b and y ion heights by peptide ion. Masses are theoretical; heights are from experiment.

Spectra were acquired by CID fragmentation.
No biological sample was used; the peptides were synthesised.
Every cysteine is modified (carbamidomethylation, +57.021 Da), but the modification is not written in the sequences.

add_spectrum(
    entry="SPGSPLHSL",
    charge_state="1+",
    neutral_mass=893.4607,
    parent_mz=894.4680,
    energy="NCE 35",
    mz_array=[329.1456, 356.1928, 426.1983, 469.2769, 539.2824, 566.3297, 653.3617, 676.3413, 710.3832, 763.3734, 807.4359],
    intensity_array=[1, 20, 1, 5, 7, 60, 34, 31, 100, 41, 9],
    assignment=["b4", "y3", "b5", "y4", "b6", "y5", "y6", "b7", "y7", "b8", "y8"]
)

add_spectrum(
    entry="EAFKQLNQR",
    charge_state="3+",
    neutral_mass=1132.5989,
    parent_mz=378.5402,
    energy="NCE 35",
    mz_array=[152.0924, 175.1190, 201.0870, 209.1139, 265.6559, 303.1775, 329.6852, 348.1554, 359.2001, 393.7327, 416.2216, 417.2205, 467.2669, 476.2504, 480.2509, 502.7854, 530.3045, 604.3090, 658.3631, 717.3930],
    intensity_array=[1, 3, 1, 9, 12, 26, 40, 1, 3, 90, 1, 100, 32, 1, 1, 1, 6, 1, 1, 1],
    assignment=["y2^2+", "y1", "b2", "y3^2+", "y4^2+", "y2", "y5^2+", "b3", "b6^2+", "y6^2+", "b7^2+", "y3", "y7^2+", "b4", "b8^2+", "y8^2+", "y4", "b5", "y5", "b6"]
)

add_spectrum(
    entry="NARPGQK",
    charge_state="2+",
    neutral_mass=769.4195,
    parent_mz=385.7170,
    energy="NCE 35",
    mz_array=[147.1128, 186.0873, 215.1264, 220.1242, 248.6350, 275.1714, 293.1770, 312.6642, 328.6956, 332.1928, 342.1884, 429.2456, 439.2412, 496.2627, 585.3467, 624.3212, 656.3839],
    intensity_array=[22, 10, 1, 1, 2, 3, 10, 8, 32, 4, 100, 90, 5, 11, 35, 86, 9],
    assignment=["y1", "b2", "y4^2+", "b4^2+", "b5^2+", "y2", "y5^2+", "b6^2+", "y6^2+", "y3", "b3", "y4", "b4", "b5", "y5", "b6", "y6"]
)

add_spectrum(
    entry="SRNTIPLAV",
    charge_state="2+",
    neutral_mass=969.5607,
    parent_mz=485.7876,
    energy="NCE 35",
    mz_array=[189.1234, 230.1192, 244.1404, 302.2074, 335.1876, 358.1833, 391.7296, 399.2602, 427.2481, 442.2716, 459.2310, 512.3442, 572.3151, 613.3920, 669.3679, 727.4349, 782.4519, 853.4890, 883.5359],
    intensity_array=[5, 1, 1, 1, 1, 1, 2, 95, 84, 1, 1, 1, 100, 1, 1, 1, 12, 7, 1],
    assignment=["y2", "b4^2+", "b2", "y3", "b6^2+", "b3", "b7^2+", "y4", "b8^2+", "y8^2+", "b4", "y5", "b5", "y6", "b6", "y7", "b7", "b8", "y8"]
)

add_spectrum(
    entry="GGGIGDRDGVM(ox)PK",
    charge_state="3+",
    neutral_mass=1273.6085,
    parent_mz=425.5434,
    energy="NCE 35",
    mz_array=[147.1128, 172.0717, 196.1041, 244.1656, 245.6383, 274.1490, 285.1557, 307.1562, 331.6625, 342.1772, 364.6697, 391.2010, 393.1805, 409.7131, 442.7147, 457.2041, 467.2266, 490.2694, 495.7373, 516.2324, 547.2908, 552.2793, 564.7587, 580.7900, 609.3008, 613.3052, 662.3178, 728.3322, 785.3536, 818.4189, 1031.4575],
    intensity_array=[1, 2, 1, 1, 1, 1, 16, 1, 1, 3, 1, 1, 1, 1, 1, 1, 7, 1, 100, 1, 7, 10, 1, 18, 1, 1, 1, 1, 1, 1, 1],
    assignment=["y1", "b3", "y3^2+", "y2", "y4^2+", "y5^2+", "b4", "b7^2+", "y6^2+", "b5", "b8^2+", "y3", "b9^2+", "y7^2+", "b10^2+", "b6", "y8^2+", "y4", "y9^2+", "b11^2+", "y5", "y10^2+", "b12^2+", "y11^2+", "y12^2+", "b7", "y6", "b8", "b9", "y7", "b11"]
)

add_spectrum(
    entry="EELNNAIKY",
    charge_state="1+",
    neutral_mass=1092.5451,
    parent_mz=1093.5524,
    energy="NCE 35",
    mz_array=[310.1761, 372.1765, 423.2602, 486.2195, 494.2973, 600.2624, 608.3402, 671.2995, 722.3832, 784.3835, 835.4672, 912.4785, 964.5098],
    intensity_array=[3, 11, 8, 5, 20, 9, 32, 78, 56, 88, 100, 37, 30],
    assignment=["y2", "b3", "y3", "b4", "y4", "b5", "y5", "b6", "y6", "b7", "y7", "b8", "y8"]
)

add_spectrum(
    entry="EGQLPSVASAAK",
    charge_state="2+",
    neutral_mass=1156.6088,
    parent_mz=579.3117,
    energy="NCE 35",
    mz_array=[187.0713, 218.1499, 289.1870, 315.1299, 317.1819, 365.7083, 376.2191, 422.2504, 428.2140, 447.2562, 486.2797, 514.7904, 525.2667, 546.3246, 612.2988, 633.3566, 711.3672, 730.4094, 782.4043, 843.4935, 869.4363, 940.4734, 971.5520, 1011.5106, 1028.5735],
    intensity_array=[2, 1, 1, 10, 1, 3, 5, 3, 12, 22, 3, 3, 3, 11, 1, 4, 4, 100, 1, 13, 1, 1, 1, 1, 1],
    assignment=["b2", "y2", "y3", "b3", "y7^2+", "y8^2+", "y4", "y9^2+", "b4", "y5", "y10^2+", "y11^2+", "b5", "y6", "b6", "y7", "b7", "y8", "b8", "y9", "b9", "b10", "y10", "b11", "y11"]
)